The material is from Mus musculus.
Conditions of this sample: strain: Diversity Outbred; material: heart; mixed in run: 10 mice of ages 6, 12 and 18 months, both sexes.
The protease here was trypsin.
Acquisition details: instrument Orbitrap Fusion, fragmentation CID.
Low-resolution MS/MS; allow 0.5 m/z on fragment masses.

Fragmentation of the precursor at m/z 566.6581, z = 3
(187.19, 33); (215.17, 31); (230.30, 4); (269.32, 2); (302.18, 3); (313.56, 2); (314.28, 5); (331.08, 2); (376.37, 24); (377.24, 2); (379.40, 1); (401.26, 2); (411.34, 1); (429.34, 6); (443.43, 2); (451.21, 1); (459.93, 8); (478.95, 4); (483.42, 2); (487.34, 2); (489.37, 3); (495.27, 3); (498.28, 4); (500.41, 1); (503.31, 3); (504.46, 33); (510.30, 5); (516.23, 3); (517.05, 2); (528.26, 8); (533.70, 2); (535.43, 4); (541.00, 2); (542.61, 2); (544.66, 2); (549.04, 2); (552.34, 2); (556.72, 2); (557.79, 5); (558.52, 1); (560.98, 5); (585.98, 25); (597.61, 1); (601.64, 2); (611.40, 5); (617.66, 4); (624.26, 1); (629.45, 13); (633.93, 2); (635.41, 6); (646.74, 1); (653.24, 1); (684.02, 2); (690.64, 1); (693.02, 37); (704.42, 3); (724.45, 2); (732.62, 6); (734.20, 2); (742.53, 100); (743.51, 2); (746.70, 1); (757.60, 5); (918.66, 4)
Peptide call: TLVDVTLENSHIK[+229.1629]
Confidence: very high, 99%
Mods: a TMT 6/10/11-plex tag on K13
Calculated monoisotopic mass: 1696.9562 Da
Precursor mass error: -2.2 ppm
Intensity explained: 68%
Backbone bonds with an ion: 8 of 12
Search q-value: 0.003
Source protein: Myocardial zonula adherens protein (Myzap, Q3UIJ9)
Precursor neutral mass: 1696.952 Da
Residues whose order the peaks leave open: T1-L2, E8-H11
What each peak is: a(2) at 187.19, b(2) at 215.17, b(3) at 314.28, y(1) at 376.37, y(1) iso1 at 377.24, b(4) at 429.34, y(6)^2 at 478.95, y(2) at 489.37, b(5)-18 at 510.30, b(5) or b(10)-18^2 at 528.26, y(7)^2 at 535.43, y(8)^2 at 585.98, b(6)-18 at 611.40, b(6) at 629.45, y(9)^2 at 635.41, y(10)^2 at 693.02, b(7) or y(11)^2 at 742.53